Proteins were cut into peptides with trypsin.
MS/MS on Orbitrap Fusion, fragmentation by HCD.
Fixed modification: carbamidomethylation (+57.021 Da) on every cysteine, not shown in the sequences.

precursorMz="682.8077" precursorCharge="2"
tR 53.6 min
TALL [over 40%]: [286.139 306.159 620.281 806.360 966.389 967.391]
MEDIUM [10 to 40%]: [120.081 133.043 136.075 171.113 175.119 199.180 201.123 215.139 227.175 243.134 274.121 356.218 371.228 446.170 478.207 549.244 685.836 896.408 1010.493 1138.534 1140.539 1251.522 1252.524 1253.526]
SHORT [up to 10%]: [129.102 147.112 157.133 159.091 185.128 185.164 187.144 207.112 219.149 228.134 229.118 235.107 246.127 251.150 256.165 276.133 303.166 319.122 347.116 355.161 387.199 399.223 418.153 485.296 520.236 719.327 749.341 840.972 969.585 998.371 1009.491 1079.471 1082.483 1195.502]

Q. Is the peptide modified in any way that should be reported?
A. Nope.

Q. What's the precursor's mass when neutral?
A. 1363.601 Da [(m/z − 1.00728) × 2].

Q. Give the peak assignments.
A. 306.16 = y2, 286.14 = b3, 806.36 = y7, 620.28 = y6, 967.39 = y8 M+1, 966.39 = y8, 549.24 = y5, 175.12 = y1, 371.23 = a4, 478.21 = y4, 1253.53 = y11 M+2, 133.04 = immonium C(cam), 446.17 = int. GDLC, 274.12 = int. LC, 1252.52 = y11 M+1, 201.12 = int. DL-28, 171.11 = b2, 1251.52 = y11, 399.22 = b4, 347.12 = int. CW, 1079.47 = y9, 319.12 = int. CW-28, 246.13 = int. LC-28, 159.09 = immonium W, 229.12 = int. DL, 418.15 = int. CWA

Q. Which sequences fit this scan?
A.
1. IGDLCWAAGDMR [99%]